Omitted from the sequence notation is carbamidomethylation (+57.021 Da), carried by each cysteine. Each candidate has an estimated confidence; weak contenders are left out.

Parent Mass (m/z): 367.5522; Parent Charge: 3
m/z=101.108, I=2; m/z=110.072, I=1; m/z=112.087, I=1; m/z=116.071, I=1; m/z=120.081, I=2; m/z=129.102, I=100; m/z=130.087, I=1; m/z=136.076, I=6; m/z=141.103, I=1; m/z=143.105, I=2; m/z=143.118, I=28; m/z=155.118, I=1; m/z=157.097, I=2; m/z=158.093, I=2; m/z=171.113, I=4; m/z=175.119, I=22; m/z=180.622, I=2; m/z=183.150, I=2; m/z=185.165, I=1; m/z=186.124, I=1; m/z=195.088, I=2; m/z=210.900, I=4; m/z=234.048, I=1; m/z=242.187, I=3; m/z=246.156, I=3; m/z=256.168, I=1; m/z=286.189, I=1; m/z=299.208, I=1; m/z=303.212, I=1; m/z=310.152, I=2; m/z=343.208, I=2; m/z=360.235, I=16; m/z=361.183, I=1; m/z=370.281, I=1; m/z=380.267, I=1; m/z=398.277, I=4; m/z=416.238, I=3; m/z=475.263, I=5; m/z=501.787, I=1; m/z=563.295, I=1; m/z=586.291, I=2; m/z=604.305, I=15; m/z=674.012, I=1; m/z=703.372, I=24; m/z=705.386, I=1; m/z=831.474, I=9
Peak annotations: {"101.108": "imm. K", "112.087": "imm. R-NH3", "129.102": "a2", "143.118": "int(GI-CO)", "157.097": "b2", "158.093": "y1-NH3", "171.113": "int(GI)", "175.119": "y1", "180.622": "y3²⁺", "186.124": "int(GK)", "242.187": "a3", "286.189": "y2-NH3", "299.208": "int(GIK)", "303.212": "y2", "343.208": "y3-NH3", "360.235": "y3", "370.281": "a4", "380.267": "b4-H2O", "398.277": "b4", "416.238": "y7²⁺", "475.263": "y4", "586.291": "y5-H2O", "604.305": "y5", "703.372": "y6", "831.474": "y7"}
Likeliest peptide: VGIKVEDGKR
Estimated probability: 99%
Monoisotopic mass: 1099.6350 Da; Intensity explained: 87%; Cleavages seen: 8 of 9; Neutral mass: 1099.635 Da; Residues whose order the peaks leave open: V1-G2

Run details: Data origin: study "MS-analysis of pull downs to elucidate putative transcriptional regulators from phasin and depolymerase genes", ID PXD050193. The analysed material came from Cupriavidus necator H16. Sample details: strain: Re2058/pCB113 (derived from H16); material: promoter pull-down eluate from crude protein extract; medium: mineral salts medium with canola oil and urea; treatment: promoter DNA pull-down. The digest was prepared with trypsin. Instrument for these spectra: Q Exactive HF. Fragments with a clear isotope pattern were recalculated as singly charged ions.